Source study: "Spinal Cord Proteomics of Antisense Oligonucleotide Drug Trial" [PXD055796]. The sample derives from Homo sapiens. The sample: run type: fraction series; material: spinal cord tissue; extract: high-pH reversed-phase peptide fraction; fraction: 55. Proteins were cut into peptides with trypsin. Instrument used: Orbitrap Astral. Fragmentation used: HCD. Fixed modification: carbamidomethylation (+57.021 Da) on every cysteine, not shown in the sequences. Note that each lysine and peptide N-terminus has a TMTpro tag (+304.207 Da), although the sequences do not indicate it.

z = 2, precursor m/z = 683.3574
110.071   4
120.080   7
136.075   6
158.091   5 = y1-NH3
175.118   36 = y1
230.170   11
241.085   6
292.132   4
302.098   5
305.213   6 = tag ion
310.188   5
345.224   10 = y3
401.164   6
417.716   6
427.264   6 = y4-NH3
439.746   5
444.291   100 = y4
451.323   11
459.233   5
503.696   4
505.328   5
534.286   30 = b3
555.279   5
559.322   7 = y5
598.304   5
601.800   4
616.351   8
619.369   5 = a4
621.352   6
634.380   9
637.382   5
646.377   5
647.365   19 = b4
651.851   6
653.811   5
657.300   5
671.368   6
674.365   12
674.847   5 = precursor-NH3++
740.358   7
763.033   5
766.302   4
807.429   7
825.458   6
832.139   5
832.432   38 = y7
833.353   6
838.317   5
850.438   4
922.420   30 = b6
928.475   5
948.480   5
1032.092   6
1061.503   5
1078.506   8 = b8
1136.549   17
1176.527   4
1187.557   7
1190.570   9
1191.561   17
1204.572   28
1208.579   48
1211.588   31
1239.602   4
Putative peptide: GGDLCDVGLR, probability 0.99
Mods: only the fixed ones | Formula: C50[13C]7H97N15[15N]2O19S | Explained intensity: 43% | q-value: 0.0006 | Source protein: Brevican core protein (BCAN, Q96GW7) | Measured neutral mass: 1364.700 Da